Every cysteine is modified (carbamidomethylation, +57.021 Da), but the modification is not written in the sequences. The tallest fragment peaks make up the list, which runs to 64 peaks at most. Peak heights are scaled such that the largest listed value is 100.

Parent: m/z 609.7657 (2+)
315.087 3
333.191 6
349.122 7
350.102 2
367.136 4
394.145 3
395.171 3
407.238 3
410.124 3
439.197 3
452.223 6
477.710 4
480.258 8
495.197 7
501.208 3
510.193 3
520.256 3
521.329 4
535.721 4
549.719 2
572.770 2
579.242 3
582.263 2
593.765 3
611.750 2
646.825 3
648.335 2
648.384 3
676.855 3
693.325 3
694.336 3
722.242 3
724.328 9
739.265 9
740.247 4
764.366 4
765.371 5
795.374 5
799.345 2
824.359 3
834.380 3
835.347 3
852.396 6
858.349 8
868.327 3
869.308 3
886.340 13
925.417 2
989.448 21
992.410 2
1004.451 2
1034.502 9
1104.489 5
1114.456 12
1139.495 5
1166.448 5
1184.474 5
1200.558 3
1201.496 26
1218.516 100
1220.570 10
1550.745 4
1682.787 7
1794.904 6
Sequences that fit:
#1 NDHQEDFWK (90%)
Modified residues: none; Molecular formula: C54H71N15O18; Theoretical neutral mass: 1217.5102 Da; Mass error: +5.5 ppm; Matched intensity: 52%; Backbone bonds with an ion: 6 of 8; Protein match: Aminopeptidase B (RNPEP, Q9H4A4); Location: 582-590; Stretches of unproven order: E5-D6, W8-K9
Annotation: 1218.516 [precursor] | 989.448 [y7] | 886.340 [b7] | 724.328 [y5] | 739.265 [b6] | 480.258 [y3] | 349.122 [b3-H2O] | 495.197 [b4] | 333.191 [y2] | 852.396 [y6] | 1104.489 [y8] | 367.136 [b3] | 395.171 [internal-HQE] | 868.327 [b7-H2O] | 835.347 [y6-NH3] | 510.193 [internal-DHQE] | 722.242 [b6-NH3] | 869.308 [b7-NH3] | 834.380 [y6-H2O]

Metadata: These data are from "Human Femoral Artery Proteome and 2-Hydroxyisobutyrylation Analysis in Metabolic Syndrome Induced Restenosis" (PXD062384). Organism(s): Homo sapiens. Enzyme used for proteolysis: trypsin. The data come from timsTOF Pro. Processing: isotope clusters collapsed and converted to charge 1; other peaks left as measured.